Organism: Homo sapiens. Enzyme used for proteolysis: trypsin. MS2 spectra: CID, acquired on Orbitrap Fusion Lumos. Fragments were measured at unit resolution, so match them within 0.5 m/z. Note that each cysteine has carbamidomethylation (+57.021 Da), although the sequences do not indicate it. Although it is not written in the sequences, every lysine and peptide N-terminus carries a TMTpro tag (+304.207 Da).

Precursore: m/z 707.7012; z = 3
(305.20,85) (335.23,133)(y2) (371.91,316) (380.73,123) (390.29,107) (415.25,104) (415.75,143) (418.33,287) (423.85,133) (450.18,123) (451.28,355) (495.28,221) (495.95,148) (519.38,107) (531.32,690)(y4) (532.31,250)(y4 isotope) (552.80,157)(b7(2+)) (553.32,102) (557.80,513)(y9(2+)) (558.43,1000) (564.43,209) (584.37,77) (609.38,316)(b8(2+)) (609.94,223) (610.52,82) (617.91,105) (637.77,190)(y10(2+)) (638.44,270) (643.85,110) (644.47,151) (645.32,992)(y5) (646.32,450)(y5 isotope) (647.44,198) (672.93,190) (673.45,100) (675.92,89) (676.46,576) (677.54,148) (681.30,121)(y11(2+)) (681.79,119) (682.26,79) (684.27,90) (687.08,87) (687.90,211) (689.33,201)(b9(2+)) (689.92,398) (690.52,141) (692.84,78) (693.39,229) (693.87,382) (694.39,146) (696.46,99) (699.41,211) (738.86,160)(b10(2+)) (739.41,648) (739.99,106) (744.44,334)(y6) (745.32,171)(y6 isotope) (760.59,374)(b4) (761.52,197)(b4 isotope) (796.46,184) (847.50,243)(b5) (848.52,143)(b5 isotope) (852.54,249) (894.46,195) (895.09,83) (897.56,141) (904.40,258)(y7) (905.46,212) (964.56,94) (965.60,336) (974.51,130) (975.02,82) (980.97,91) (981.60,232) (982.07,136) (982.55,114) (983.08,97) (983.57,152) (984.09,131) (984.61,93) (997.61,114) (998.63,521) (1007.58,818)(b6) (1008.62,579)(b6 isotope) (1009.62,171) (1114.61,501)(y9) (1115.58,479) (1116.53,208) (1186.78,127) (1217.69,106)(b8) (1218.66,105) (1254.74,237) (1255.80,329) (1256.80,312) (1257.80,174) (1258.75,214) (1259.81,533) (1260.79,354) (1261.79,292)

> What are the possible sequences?
QLTLSCPLCVNPVCR - firm, 98%

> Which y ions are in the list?
y2, y4, y5, y6, y7, y9, y10 and y11.

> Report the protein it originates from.
Ferrochelatase, mitochondrial (FECH, P22830), residues 398 to 412.